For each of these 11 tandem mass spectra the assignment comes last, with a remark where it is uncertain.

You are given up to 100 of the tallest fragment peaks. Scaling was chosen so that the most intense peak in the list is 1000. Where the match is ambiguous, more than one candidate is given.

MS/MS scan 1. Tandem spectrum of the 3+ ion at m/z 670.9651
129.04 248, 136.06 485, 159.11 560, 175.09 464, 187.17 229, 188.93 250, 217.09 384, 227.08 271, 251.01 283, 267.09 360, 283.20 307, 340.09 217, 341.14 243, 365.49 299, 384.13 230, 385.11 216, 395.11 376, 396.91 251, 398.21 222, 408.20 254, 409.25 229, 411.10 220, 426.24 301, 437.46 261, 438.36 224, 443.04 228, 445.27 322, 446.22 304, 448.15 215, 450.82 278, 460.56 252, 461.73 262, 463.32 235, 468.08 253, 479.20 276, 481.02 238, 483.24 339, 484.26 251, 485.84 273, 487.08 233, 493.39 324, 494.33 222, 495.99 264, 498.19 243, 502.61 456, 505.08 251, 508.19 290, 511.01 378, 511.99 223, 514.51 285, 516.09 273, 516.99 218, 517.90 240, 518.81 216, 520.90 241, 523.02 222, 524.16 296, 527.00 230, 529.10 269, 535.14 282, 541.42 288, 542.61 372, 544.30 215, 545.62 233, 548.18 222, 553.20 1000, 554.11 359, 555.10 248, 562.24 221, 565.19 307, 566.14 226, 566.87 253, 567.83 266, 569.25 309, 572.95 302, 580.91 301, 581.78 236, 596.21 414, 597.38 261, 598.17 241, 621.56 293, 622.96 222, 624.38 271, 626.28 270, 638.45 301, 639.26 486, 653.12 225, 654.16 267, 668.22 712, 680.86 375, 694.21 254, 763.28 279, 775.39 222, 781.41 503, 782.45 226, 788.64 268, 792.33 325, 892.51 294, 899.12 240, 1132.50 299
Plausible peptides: {"SEEHLLT(+79.97)PDQLDGTGYR": "99%"}
Modifications: phosphorylation on T7 | Protein's organism: Mus musculus
Labelled peaks:
553.20,y5
668.22,y6
781.41,y7
136.06,immonium Y
175.09,y1
502.61,b9-H3PO4^2+
596.21,b5
217.09,b2
395.11,y3
680.86,b12-H3PO4^2+
554.11,y5 13C
483.24,b4
792.33,b7-H3PO4
445.27,b8-H3PO4^2+
638.45,precursor-H3PO4^3+
1132.50,b10-H3PO4
479.20,y4-NH3
566.87,b10-H3PO4^2+
396.91,b7-H3PO4^2+
782.45,y7 13C

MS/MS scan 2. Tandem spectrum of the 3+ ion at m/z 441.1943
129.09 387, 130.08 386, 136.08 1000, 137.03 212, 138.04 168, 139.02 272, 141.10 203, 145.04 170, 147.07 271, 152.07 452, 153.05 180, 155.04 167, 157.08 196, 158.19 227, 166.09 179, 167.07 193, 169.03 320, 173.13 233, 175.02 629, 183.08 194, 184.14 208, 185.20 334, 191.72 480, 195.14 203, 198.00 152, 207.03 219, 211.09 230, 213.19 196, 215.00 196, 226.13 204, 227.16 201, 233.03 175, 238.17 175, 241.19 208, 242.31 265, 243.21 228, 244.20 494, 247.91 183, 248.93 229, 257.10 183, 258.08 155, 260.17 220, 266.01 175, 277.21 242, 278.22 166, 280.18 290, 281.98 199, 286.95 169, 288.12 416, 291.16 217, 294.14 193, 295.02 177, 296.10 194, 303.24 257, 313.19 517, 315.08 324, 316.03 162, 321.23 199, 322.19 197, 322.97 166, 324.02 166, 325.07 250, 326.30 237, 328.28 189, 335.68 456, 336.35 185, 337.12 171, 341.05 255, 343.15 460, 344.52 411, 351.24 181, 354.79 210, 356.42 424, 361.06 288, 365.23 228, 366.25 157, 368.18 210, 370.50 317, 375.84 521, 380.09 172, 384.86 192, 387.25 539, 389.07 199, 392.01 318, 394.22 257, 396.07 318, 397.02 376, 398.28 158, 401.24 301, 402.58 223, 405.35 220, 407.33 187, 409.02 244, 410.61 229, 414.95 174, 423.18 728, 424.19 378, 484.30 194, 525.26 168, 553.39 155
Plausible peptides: {"SRS(+79.97)PYS(+79.97)PVLR": "85%", "S(+79.97)RSPYS(+79.97)PVLR": "15%"}
Localization is not certain.
Modifications: phosphorylation on S3 and phosphorylation on S6 | Protein's organism: Mus musculus
Labelled peaks for the first candidate:
136.08,immonium Y
175.02,y1
387.25,y3
244.20,b2
288.12,y2
484.30,y4

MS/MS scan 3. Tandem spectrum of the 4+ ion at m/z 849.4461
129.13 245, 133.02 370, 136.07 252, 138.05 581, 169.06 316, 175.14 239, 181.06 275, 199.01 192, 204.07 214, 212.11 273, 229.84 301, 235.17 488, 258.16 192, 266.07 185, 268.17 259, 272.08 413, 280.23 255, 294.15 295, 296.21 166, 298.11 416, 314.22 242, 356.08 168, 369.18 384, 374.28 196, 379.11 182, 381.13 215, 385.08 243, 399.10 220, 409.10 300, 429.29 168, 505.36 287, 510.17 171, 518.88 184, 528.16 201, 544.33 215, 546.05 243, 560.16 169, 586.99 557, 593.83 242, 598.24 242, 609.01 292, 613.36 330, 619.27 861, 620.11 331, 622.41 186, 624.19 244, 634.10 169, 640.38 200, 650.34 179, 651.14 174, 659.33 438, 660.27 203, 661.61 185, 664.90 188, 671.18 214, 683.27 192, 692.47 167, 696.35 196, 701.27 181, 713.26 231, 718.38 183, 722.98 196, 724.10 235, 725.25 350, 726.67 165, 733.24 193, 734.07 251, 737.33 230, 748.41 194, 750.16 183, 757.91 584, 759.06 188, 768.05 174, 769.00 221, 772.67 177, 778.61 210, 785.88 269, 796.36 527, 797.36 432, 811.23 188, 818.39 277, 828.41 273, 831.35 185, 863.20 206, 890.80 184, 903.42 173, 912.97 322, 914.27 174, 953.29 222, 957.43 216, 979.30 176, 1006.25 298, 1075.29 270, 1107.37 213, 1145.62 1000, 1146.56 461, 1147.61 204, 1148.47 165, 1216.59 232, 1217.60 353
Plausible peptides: unknown

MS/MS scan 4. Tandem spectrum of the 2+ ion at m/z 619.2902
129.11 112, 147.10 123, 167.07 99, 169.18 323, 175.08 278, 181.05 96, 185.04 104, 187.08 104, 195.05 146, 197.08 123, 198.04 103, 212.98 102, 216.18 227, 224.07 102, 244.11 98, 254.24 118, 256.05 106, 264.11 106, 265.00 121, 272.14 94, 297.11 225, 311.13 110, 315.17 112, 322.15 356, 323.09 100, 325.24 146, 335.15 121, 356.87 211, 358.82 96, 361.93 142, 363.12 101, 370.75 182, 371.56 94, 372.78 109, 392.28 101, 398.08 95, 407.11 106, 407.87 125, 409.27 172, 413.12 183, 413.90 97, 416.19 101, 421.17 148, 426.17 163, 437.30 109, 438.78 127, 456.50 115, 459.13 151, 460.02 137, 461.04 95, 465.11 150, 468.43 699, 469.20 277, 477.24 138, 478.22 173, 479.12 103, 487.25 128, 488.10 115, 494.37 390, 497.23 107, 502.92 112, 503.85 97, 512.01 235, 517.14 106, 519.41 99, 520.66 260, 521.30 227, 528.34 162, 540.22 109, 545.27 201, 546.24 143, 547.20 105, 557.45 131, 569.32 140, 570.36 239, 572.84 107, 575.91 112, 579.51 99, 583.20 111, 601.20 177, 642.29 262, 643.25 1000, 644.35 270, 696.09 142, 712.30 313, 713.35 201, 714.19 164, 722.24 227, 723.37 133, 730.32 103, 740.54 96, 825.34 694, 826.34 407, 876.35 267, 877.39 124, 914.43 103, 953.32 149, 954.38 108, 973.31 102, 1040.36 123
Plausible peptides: {"VSQLS(+79.97)PSHFR": "98%"}
Modifications: phosphorylation on S5 | Protein's organism: Mus musculus
Labelled peaks:
643.25,y5
825.34,y7-H3PO4
826.34,y7-H3PO4 13C
322.15,y2
169.18,b2-H2O
712.30,y6-H3PO4
175.08,y1
644.35,y5 13C
297.11,b3-H2O
459.13,y3
315.17,b3
497.23,b5-H3PO4
187.08,b2

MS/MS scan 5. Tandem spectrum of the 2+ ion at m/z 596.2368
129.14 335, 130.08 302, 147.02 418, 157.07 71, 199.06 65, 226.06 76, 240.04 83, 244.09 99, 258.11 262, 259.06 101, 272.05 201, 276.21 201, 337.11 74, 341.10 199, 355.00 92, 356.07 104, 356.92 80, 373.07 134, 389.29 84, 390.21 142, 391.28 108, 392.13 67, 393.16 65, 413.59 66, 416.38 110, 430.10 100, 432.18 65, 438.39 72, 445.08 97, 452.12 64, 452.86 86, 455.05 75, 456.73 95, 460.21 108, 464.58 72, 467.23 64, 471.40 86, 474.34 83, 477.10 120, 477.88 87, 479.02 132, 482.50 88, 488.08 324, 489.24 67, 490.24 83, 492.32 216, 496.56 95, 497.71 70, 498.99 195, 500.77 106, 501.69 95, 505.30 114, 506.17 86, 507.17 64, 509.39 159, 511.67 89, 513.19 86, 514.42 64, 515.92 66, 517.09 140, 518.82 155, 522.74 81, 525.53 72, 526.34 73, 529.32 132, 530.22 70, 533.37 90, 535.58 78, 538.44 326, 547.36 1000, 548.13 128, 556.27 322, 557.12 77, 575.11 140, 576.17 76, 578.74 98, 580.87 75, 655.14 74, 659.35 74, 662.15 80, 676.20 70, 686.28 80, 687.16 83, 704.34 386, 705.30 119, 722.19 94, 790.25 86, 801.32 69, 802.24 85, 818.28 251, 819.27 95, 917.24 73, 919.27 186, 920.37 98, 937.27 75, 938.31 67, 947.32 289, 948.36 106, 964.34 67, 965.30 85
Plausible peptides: {"RDSFS(+79.97)ENEK": "80%", "RDS(+79.97)FSENEK": "15%"}
Localization is not certain.
Protein's organism: Mus musculus
Labelled peaks for the first candidate:
547.36,precursor-H3PO4^2+
147.02,y1
704.34,b6-H3PO4
129.14,a1
488.08,b4-H2O
947.32,b8-H3PO4
258.11,y2-H2O
818.28,b7-H3PO4
272.05,b2
276.21,y2
341.10,b3-H2O
390.21,y3
575.11,b5-H3PO4
373.07,y3-NH3
705.30,b6-H3PO4 13C
948.36,b8-H3PO4 13C
244.09,a2
819.27,b7-H3PO4 13C
802.24,b6
686.28,y5
937.27,y8-H3PO4
655.14,b5-H2O

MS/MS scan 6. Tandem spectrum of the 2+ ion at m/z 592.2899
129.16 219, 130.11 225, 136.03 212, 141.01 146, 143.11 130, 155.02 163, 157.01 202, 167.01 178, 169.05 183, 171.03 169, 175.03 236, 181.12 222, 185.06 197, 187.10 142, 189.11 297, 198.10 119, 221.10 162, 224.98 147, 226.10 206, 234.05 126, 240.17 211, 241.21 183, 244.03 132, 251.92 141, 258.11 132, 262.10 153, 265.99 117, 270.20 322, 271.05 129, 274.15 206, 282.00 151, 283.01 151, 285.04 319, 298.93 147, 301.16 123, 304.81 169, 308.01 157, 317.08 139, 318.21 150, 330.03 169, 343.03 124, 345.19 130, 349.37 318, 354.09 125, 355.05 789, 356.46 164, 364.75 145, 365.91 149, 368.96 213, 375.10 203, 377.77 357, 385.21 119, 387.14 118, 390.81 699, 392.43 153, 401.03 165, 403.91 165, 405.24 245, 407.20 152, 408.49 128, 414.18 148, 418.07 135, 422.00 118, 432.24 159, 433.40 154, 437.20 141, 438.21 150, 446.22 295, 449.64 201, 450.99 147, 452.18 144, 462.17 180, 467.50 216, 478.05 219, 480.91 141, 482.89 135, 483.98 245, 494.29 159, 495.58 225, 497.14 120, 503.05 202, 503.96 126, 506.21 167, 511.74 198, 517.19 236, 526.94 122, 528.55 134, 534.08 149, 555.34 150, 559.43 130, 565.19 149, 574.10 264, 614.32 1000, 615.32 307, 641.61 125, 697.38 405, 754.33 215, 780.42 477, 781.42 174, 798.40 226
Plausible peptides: {"TSVTT(+79.97)PAALSR": "90%", "TSVT(+79.97)TPAALSR": "5%"}
Localization is not certain.
Modifications: phosphorylation on T5 | Protein's organism: Mus musculus
Labelled peaks for the first candidate:
614.32,y6
697.38,y7-H3PO4
349.37,y7-H3PO4^2+
615.32,y6 13C
189.11,b2
446.22,y4
517.19,y5
175.03,y1
798.40,y8-H3PO4
375.10,y3
171.03,b2-H2O
262.10,y2

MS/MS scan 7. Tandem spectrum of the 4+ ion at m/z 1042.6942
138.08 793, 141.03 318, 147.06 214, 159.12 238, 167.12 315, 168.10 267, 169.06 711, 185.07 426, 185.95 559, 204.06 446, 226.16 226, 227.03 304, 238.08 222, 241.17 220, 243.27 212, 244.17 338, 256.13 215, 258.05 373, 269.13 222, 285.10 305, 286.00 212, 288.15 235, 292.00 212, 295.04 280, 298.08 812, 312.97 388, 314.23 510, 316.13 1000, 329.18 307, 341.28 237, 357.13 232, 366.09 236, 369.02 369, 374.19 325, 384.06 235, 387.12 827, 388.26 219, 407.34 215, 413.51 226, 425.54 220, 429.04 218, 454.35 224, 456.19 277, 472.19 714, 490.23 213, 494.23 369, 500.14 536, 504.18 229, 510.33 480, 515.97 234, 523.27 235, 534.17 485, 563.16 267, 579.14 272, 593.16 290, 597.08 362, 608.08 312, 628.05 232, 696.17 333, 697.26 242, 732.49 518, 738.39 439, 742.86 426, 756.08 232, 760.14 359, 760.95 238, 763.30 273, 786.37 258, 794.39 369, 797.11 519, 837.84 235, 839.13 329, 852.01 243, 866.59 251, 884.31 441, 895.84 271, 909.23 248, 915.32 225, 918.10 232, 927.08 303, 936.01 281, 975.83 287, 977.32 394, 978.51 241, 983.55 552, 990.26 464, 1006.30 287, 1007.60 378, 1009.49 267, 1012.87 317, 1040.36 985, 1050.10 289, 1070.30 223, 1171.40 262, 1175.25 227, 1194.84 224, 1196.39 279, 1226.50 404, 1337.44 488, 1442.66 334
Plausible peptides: unknown

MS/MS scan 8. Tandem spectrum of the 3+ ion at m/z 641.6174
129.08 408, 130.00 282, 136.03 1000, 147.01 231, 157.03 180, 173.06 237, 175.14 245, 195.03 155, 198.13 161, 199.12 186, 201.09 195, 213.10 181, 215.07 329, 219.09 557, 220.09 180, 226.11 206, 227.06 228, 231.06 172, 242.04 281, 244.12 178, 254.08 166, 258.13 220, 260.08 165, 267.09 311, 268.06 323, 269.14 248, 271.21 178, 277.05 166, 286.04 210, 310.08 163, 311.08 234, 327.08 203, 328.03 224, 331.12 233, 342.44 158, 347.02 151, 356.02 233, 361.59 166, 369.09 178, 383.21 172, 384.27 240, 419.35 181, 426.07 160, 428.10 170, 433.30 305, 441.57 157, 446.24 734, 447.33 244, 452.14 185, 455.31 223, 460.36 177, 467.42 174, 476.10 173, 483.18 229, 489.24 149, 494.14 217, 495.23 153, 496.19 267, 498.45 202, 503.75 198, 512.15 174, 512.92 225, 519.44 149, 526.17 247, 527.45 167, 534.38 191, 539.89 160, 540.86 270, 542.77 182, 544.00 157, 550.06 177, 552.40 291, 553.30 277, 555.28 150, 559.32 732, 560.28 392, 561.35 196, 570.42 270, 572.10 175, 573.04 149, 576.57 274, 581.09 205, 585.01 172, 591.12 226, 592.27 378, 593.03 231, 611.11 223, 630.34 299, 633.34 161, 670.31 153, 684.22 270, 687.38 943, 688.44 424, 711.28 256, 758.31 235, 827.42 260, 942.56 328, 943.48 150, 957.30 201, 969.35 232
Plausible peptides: {"RKES(+79.97)SNTDS(+79.97)AGALGTLR": "35%", "RKES(+79.97)SNT(+79.97)DSAGALGTLR": "25%", "RKESS(+79.97)NTDS(+79.97)AGALGTLR": "15%", "RKESS(+79.97)NT(+79.97)DSAGALGTLR": "10%"}
Localization is not certain.
Protein's organism: Mus musculus
Labelled peaks for the first candidate:
687.38,y7
446.24,y4
559.32,y5
688.44,y7 13C
129.08,a1
267.09,b2-H2O
630.34,y6
684.22,b6-H3PO4
175.14,y1
447.33,y4 13C
758.31,y8
483.18,b4-H3PO4
581.09,b4
534.38,b9-H3PO4^2+

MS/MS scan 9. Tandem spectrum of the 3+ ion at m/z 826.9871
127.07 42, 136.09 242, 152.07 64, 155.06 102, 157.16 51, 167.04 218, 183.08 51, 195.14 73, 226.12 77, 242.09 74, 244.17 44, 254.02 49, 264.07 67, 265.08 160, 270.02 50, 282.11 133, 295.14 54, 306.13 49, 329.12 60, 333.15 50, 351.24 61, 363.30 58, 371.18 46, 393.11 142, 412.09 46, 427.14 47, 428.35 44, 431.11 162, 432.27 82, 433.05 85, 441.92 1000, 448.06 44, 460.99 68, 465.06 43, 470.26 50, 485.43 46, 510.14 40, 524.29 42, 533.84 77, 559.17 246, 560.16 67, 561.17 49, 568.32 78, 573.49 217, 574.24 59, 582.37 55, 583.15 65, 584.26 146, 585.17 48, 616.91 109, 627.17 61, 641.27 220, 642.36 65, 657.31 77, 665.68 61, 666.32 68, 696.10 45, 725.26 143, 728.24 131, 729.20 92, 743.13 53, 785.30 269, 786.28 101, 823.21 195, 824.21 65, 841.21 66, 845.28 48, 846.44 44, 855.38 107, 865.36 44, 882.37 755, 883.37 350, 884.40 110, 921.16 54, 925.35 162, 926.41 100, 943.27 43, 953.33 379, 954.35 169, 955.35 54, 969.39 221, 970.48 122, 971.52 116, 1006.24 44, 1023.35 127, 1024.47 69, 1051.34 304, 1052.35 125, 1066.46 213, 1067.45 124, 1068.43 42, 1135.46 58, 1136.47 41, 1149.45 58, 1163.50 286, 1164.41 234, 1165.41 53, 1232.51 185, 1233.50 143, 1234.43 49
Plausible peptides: {"SRS(+79.97)PS(+79.97)PS(+79.97)PLPS(+79.97)PSPGSGPSAGPR": "70%", "S(+79.97)RS(+79.97)PS(+79.97)PSPLPS(+79.97)PSPGSGPSAGPR": "15%", "S(+79.97)RS(+79.97)PSPS(+79.97)PLPS(+79.97)PSPGSGPSAGPR": "5%", "S(+79.97)RSPS(+79.97)PS(+79.97)PLPS(+79.97)PSPGSGPSAGPR": "5%"}
Localization is not certain.
Protein's organism: Mus musculus
Labelled peaks for the first candidate:
441.92,y10^2+
882.37,y10
883.37,y10 13C
1051.34,b9-H3PO4
785.30,y9
969.39,y11
641.27,y7
1066.46,y12
1232.51,y14-H3PO4
584.26,y6
393.11,b3-H2O or y9^2+
728.24,y8
1052.35,b9-H3PO4 13C
1067.45,y12 13C
970.48,y11 13C
786.28,y9 13C
568.32,y13-H3PO4^2+
533.84,y12^2+
226.12,b2-H2O
841.21,b7-H3PO4
642.36,y7 13C
329.12,y3
1135.46,y13-H3PO4
1149.45,b9
921.16,b7-H2O
585.17,y6 13C
865.36,y10-NH3
1136.47,y13-H3PO4 13C

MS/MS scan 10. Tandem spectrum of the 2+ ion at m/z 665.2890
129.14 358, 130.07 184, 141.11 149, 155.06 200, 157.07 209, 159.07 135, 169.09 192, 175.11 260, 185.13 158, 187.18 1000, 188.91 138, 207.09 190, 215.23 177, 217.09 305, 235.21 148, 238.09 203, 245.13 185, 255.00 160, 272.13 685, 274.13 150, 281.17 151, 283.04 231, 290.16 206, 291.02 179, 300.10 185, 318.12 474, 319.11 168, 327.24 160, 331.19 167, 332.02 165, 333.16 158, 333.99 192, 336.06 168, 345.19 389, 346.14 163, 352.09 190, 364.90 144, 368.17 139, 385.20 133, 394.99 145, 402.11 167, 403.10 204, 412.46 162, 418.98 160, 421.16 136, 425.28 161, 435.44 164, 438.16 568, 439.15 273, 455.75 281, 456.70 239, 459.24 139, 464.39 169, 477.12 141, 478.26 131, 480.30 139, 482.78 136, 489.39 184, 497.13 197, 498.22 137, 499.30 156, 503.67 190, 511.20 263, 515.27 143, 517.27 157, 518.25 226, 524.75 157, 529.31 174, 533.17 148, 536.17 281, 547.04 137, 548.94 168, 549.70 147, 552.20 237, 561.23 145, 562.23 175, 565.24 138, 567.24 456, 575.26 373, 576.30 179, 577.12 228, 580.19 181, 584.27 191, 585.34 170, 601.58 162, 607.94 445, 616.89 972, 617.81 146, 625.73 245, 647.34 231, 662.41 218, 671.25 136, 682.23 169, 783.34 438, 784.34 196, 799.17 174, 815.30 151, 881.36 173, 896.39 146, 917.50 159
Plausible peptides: {"FSTLTDEPS(+79.97)PR": "99%"}
Modifications: phosphorylation on S9 | Protein's organism: Mus musculus
Labelled peaks:
272.13,y2
438.16,y4-H3PO4
318.12,b3-H2O
567.24,y5-H3PO4
783.34,y7-H3PO4
217.09,b2-H2O
536.17,y4
175.11,y1
157.07,y1-H2O
784.34,y7-H3PO4 13C
207.09,a2
881.36,y7
682.23,y6-H3PO4
336.06,b3
235.21,b2
896.39,y8-H3PO4
421.16,a4 or y3-H2O

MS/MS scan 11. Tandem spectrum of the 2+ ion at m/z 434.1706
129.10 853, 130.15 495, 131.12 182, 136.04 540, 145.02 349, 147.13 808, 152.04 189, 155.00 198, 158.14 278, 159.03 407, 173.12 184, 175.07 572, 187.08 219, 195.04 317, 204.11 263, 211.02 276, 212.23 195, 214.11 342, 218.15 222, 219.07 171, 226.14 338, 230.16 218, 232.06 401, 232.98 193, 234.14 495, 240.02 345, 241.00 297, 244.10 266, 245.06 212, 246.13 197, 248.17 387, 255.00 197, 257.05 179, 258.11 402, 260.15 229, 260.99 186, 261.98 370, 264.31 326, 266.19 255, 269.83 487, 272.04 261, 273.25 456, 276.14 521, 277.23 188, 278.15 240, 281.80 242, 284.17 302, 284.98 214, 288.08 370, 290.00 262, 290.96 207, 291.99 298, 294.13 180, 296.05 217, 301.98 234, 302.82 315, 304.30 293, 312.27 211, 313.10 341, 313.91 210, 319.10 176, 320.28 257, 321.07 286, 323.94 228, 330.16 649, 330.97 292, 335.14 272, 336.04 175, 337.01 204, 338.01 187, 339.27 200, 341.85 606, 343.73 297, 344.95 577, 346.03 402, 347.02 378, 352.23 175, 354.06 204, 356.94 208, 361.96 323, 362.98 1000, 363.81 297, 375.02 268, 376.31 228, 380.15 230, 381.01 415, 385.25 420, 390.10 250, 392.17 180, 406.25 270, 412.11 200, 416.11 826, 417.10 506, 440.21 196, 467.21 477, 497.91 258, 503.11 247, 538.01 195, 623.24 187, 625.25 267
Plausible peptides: {"SGS(+79.97)AHGSGK": "60%", "SGSAHGS(+79.97)GK": "40%"}
Localization is not certain.
Protein's organism: Mus musculus
Labelled peaks for the first candidate:
129.10,y1-H2O
147.13,y1
385.25,precursor-H3PO4^2+
145.02,b2
214.11,b3-H3PO4
625.25,y7-H3PO4
204.11,y2
623.24,b8-H3PO4
294.13,b3-H2O

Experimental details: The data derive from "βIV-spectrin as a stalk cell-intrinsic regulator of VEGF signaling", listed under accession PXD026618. Source species: Mus musculus. The instrument was Orbitrap Fusion Lumos. MS2 resolution: low (0.5 m/z tolerance).